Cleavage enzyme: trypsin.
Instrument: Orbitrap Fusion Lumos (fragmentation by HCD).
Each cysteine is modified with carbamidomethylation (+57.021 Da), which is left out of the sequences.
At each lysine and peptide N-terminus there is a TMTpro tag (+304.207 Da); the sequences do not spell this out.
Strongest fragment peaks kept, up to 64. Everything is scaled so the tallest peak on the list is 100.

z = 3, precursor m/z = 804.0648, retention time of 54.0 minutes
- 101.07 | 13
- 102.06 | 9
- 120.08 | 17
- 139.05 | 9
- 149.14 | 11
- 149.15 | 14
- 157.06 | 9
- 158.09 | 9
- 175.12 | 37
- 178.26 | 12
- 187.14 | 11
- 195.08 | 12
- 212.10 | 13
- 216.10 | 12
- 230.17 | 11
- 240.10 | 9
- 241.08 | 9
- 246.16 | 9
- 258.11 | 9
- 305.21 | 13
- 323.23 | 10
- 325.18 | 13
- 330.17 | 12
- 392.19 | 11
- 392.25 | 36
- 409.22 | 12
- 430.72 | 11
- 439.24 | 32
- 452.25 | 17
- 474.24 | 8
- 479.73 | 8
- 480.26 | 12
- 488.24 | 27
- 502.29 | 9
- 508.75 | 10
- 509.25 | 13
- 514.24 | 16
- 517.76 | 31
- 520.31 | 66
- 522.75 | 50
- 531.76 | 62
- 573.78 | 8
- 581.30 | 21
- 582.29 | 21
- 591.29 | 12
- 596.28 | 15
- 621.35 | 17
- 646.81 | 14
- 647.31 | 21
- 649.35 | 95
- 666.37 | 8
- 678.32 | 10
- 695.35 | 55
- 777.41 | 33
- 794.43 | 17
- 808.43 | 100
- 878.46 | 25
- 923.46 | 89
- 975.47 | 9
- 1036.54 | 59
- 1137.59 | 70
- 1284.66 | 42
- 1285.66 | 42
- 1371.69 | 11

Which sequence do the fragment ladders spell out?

The 3+ precursor ion, m/z 804.0648, has neutral mass 2409.173 Da.

For the y series, read from the C-terminus and start from water plus a proton (19.018):
y1 175.12: +156.10 = R
y2 246.16: +71.04 = A
y3 409.22: +163.06 = Y
y4 480.26: +71.04 = A
y5 581.30: +101.04 = T
y6 695.35: +114.05 = N
y7 808.43: +113.08 = L/I
y8 923.46: +115.03 = D
y9 1036.54: +113.08 = L/I
y10 1137.59: +101.05 = T
y11 1284.66: +147.07 = F
y12 1371.69: +87.03 = S
MH+ exceeds the last y ion by 1038.49, corresponding to residues not identified by this step

b series (read from the N-terminus; start 1.007, a proton):
b1 392.25: +391.24 = S with the terminal +304.21
b2 520.31: +128.06 = Q
b3 649.35: +129.04 = E
b4 777.41: +128.06 = Q

From b 777.41, y 1371.69 and the neutral mass: 262.09 = a mass that would fit D + F, or M + M

Result: SQEQ[gap 262.09]SFTLDLNTAYAR, incomplete where a mass is shown. L is written for L/I.

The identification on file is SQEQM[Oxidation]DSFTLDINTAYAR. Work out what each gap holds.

262.09 = M[Oxidation]D (calculated 262.062)
Total: 2409.144 Da calculated, 2409.173 Da from the precursor.

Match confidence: good
Peak assignments: 175.12 y1+; 246.16 y2+; 409.22 y3+; 480.26 y4+; 581.30 y5+; 695.35 y6+; 808.43 y7+; 923.46 y8+; 1036.54 y9+; 1137.59 y10+; 1284.66 y11+; 1371.69 y12+; 392.25 b1+; 520.31 b2+; 649.35 b3+; 777.41 b4+; 158.09 y1-NH3+; 392.19 y3-NH3+; 678.32 y6-NH3+; 502.29 b2-H2O+; 975.47 b6-CH4SO+; 621.35 a3+; 216.10 internal NT; 240.10 internal QE-H2O; 258.11 internal QE; 330.17 internal TLD; 101.07 imm(Q); 102.06 imm(E); 120.08 imm(F); 305.21 cleaved tag; 1285.66 y11+ iso1